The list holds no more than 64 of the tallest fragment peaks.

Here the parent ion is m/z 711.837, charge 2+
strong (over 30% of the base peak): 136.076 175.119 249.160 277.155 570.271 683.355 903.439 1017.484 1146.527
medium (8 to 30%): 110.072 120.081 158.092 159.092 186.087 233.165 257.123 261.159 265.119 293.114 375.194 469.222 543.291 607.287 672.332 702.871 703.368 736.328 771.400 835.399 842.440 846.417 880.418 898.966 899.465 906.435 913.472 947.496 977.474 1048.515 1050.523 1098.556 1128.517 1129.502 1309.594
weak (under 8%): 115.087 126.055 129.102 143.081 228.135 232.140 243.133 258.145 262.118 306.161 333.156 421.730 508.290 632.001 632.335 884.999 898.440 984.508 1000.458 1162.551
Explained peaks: y1 +R (175.119); y2 +M (306.161); y3 +Y (469.222); y4 +T (570.271); y5 +I (683.355); y6 +Y (846.417); y7 +G (903.439); y8 +N (1017.484); y9 +E (1146.527); y10 +Y (1309.594); b2 +LY (277.155); y1-NH3 (158.092); y8-NH3 (1000.458); y9-H2O (1128.517); y9-NH3 (1129.502); b7-H2O (835.399); a2 (249.160); internal TY (265.119); internal YE (293.114); immonium Y (136.076)
Possible identities:
#1 LYENGYITYMR, 0.99
Modified residues: none | Intensity explained: 54% | Bond coverage: 10 of 10 | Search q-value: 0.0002 | Taxon: Frankia alni | Measured neutral mass: 1421.659 Da
Likely co-fragmented peptide: LFNAAAVEGIM(+15.99)DR/2 at m/z 711.86, with b2 (261.159); y5 (607.287); y6 (736.328); y8 (906.435); y9 (977.474); y10 (1048.515); y11 (1162.551)

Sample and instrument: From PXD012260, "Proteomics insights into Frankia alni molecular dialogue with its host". The specimen is from Frankia alni ACN14a. Proteins briefly run into SDS-PAGE, excised as a single band, trypsin-digested; peptides analysed by nanoLC-MS/MS on a Q Exactive HF. Experimental condition: strain: ACN14a. The peptides result from digestion with trypsin.